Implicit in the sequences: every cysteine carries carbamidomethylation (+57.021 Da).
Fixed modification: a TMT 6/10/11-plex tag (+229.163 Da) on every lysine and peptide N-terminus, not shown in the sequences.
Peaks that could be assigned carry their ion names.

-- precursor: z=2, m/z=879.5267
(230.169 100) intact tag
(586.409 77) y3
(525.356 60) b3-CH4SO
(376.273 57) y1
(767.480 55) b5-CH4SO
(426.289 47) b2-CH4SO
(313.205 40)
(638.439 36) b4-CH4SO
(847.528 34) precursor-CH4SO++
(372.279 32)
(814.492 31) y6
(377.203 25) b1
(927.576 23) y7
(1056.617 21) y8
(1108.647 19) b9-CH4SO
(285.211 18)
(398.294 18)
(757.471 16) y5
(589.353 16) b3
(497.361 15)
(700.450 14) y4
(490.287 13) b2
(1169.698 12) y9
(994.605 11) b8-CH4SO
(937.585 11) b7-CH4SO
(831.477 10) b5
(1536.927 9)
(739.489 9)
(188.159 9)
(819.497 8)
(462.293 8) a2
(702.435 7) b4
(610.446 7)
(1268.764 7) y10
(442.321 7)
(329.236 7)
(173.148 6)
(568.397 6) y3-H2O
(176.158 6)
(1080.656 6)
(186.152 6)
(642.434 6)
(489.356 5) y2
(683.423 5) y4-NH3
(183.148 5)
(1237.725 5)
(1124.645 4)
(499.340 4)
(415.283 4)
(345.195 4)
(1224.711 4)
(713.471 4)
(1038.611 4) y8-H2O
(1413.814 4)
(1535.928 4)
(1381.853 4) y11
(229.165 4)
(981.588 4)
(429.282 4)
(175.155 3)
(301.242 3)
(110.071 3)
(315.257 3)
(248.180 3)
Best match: M[Oxidation]IVIELGGNPLK
Match confidence: 99%
Close rivals: none in contention
PTMs: oxidation on M1 | Chemical formula: C74[13C]8H142N16[15N]2O21S | Monoisotopic mass: 1757.0527 Da | Neutral mass: 1757.039 Da | Order not shown by the fragments: none

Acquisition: Protease used: trypsin. Fragmentation technique: HCD.